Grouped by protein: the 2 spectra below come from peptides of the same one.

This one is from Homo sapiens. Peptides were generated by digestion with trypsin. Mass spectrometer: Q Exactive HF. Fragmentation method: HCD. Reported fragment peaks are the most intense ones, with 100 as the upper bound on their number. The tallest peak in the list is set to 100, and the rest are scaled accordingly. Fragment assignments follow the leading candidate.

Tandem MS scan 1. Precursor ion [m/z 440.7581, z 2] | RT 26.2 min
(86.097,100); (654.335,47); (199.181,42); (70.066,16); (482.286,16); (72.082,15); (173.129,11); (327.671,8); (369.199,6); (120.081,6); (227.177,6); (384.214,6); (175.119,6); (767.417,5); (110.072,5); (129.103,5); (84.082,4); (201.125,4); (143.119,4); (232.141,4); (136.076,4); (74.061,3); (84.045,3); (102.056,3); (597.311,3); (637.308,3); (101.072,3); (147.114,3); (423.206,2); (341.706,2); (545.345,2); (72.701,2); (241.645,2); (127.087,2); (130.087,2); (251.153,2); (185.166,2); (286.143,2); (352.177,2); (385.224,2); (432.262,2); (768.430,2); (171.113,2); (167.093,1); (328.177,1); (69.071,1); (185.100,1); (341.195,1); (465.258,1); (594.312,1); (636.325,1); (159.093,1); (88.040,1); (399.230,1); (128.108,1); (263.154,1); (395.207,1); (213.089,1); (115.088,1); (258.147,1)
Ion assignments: 175.119 [y1] | 232.141 [y2] | 369.199 [y3] | 482.286 [y4] | 241.645 [y4++] | 597.311 [y5] | 654.335 [y6] | 327.671 [y6++] | 767.417 [y7] | 384.214 [y7++] | 227.177 [b2] | 399.230 [b4] | 352.177 [y3-NH3] | 465.258 [y4-NH3] | 636.325 [y6-H2O] | 637.308 [y6-NH3] | 199.181 [a2] | 143.119 [int(IG-CO)] | 171.113 [int(IG)] | 251.153 [int(IH)] | 286.143 [int(IGD)] | 86.097 [L/I immonium] | 88.040 [D immonium] | 110.072 [H immonium]
Interpretation: LIGDIHGR
Confidence: 99%

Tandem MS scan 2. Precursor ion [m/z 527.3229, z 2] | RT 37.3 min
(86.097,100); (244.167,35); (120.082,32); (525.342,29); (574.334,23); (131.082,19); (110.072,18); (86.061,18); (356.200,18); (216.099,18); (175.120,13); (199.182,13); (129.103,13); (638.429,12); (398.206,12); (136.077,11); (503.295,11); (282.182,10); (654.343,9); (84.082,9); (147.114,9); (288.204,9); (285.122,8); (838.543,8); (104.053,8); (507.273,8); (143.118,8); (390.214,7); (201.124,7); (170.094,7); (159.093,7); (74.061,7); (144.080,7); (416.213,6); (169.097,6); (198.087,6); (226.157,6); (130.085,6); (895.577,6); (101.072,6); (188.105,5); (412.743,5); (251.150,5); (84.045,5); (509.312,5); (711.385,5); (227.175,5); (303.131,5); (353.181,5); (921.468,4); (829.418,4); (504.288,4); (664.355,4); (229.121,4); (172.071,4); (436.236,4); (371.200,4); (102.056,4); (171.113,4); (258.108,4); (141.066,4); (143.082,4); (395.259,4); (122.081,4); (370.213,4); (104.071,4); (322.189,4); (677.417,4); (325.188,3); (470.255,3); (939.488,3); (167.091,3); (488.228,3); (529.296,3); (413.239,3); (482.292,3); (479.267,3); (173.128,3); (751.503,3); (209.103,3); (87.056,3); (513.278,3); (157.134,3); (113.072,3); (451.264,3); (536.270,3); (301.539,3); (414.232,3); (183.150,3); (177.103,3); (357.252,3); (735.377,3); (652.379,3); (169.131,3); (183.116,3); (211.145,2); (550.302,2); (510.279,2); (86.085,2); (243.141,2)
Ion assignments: 147.114 [y1] | 244.167 [y2] | 357.252 [y3] | 525.342 [y5] | 638.429 [y6] | 751.503 [y7] | 838.543 [y8] | 895.577 [y9] | 216.099 [b2] | 303.131 [b3] | 416.213 [b4] | 529.296 [b5] | 129.103 [y1-H2O] | 130.085 [y1-NH3] | 226.157 [y2-H2O] | 198.087 [b2-H2O] | 285.122 [b3-H2O] | 398.206 [b4-H2O] | 131.082 [a1] | 188.105 [a2] | 282.182 [int(LPA)] | 74.061 [T immonium] | 84.082 [K-NH3 immonium] | 86.097 [L/I immonium]
Interpretation: [+57.0215]-TGSLLPALPK
Confidence: 85%
Alternative assignments: another sequence or form (confidence 15%)

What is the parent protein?
Low-density lipoprotein receptor-related protein 2 (LRP2, P98164).